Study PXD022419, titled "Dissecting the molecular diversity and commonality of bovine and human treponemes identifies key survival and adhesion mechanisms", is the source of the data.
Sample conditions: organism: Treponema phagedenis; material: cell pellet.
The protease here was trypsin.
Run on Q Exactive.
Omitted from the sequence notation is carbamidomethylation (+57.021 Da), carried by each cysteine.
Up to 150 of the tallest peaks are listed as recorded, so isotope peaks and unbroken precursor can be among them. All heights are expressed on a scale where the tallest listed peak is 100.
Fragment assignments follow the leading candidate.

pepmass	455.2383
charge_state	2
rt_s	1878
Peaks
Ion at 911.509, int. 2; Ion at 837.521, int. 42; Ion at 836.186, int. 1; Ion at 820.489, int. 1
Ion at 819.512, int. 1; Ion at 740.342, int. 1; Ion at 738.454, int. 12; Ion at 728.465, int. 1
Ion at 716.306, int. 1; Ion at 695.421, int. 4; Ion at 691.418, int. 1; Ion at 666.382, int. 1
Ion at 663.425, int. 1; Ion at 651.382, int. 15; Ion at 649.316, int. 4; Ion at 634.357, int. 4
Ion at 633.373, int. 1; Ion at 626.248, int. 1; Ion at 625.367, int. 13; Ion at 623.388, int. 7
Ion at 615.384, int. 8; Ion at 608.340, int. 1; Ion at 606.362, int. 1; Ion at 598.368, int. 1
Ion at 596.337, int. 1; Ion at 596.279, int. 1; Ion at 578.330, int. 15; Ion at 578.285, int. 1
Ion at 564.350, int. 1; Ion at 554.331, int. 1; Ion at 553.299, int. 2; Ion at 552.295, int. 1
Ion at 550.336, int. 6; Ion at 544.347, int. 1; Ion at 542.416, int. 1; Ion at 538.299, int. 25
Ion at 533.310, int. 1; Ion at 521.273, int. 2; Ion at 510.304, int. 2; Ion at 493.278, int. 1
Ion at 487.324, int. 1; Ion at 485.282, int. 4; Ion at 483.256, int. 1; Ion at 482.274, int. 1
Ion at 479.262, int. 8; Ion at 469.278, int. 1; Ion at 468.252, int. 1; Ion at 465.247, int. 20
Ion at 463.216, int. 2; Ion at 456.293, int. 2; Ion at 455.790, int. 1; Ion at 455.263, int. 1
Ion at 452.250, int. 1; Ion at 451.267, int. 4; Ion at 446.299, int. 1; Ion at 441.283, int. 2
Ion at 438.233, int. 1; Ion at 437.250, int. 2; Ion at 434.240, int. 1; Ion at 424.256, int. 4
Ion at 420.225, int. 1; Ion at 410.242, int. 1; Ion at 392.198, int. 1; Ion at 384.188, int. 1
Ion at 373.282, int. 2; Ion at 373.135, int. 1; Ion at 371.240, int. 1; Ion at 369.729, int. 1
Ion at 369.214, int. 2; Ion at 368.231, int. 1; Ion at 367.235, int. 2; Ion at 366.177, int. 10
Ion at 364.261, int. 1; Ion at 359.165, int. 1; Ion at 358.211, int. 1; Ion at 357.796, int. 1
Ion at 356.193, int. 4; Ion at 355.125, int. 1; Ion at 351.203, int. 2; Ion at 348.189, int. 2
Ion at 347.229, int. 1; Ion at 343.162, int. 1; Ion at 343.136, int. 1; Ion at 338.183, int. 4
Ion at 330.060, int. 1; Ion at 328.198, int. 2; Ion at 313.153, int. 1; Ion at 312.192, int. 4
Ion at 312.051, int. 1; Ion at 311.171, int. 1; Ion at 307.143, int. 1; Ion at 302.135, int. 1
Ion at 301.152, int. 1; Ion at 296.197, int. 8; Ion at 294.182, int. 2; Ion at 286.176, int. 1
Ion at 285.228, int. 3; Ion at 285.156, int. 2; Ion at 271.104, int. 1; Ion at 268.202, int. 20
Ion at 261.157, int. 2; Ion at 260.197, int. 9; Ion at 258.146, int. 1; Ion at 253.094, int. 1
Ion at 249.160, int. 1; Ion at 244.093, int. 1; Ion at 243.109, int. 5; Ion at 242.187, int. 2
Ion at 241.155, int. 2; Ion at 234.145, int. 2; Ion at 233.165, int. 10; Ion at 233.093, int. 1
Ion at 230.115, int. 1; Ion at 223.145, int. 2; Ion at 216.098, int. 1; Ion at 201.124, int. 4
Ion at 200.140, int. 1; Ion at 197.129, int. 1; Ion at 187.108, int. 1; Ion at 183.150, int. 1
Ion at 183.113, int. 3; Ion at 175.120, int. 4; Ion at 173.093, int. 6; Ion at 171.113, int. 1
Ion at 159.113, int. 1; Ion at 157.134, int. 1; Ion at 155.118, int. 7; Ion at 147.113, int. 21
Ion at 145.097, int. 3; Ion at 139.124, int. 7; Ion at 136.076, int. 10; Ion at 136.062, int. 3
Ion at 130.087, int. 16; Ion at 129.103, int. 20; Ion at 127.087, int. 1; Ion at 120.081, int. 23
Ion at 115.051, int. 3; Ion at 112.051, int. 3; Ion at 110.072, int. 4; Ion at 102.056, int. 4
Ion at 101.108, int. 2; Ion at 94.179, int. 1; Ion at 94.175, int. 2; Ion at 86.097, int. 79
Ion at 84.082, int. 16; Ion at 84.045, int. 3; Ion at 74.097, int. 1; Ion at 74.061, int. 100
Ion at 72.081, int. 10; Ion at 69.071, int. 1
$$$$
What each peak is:
imm L/I: 86.097
imm F: 120.081
y1: 147.113
y1-18: 129.103
imm K-17: 84.082
y1-17: 130.087
a2: 233.165
imm V: 72.081
b6: 649.316
b3: 348.189
b2: 261.157
y4: 463.216
imm K: 101.108
internal SVD: 302.135
Candidate peptides:
1) FLSVDSNK [95%]
PTMs: none
Chemical formula: C40H64N10O14
Monoisotopic mass: 908.4603 Da
Precursor mass error: +1.9 ppm
Protein match: UDP-N-acetylmuramoyl-tripeptide--D-alanyl-D-alanine ligase (murF, A0AAE6IUV5)
Position in protein: 75-82
Precursor neutral mass: 908.462 Da